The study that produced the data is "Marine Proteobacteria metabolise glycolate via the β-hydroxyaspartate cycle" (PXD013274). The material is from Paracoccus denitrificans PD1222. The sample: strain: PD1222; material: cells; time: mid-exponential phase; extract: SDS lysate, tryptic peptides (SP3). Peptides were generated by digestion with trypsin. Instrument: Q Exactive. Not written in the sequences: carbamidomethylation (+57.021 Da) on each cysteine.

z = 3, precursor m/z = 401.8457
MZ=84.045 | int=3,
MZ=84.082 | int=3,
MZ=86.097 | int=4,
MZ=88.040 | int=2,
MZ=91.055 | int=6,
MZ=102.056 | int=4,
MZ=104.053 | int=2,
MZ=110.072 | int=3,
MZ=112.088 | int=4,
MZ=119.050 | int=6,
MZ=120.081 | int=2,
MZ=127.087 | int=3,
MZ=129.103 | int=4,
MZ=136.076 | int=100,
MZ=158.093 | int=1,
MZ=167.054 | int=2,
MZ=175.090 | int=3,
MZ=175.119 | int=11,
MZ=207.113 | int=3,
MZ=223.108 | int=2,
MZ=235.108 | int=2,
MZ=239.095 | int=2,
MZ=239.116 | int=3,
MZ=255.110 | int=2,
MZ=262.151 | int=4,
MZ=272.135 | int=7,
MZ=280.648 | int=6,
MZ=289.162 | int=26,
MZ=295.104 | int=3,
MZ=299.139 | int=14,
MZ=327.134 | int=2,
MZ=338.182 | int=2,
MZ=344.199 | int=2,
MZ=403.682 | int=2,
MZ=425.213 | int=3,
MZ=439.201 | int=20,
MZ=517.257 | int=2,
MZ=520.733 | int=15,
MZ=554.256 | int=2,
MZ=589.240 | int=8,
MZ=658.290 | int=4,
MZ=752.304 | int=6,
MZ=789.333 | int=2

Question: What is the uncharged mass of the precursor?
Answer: Evaluating 3 × (m/z − 1.00728) gives 1202.515 Da.

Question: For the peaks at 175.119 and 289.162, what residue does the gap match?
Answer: They sit 114.043 apart, and that matches asparagine (N) (residue mass 114.043).

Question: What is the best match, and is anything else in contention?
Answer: {"YYAMDRDNR": "very high"}

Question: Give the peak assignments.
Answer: 136.076: imm(Y) | 289.162: y(2) | 439.201: y(7)(2+) | 520.733: y(8)(2+) | 299.139: a(2) | 175.119: y(1) | 272.135: y(2)-17 | 280.648: y(4)(2+) | 112.088: imm(R-17) | 658.290: y(5)-17 | 207.113: int YA-28 | 235.108: int YA | 403.682: y(6)(2+) | 88.040: imm(D) | 104.053: imm(M) | 327.134: b(2) | 789.333: y(6)-17 | 158.093: y(1)-17

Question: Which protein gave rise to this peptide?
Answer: 2,3-bisphosphoglycerate-independent phosphoglycerate mutase (gpmI, A1B4Z9), residues 184 to 192.

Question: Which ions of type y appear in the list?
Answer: y1, y2, y4, y6, y7 and y8.

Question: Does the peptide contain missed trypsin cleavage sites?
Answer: The count is 1, after R6.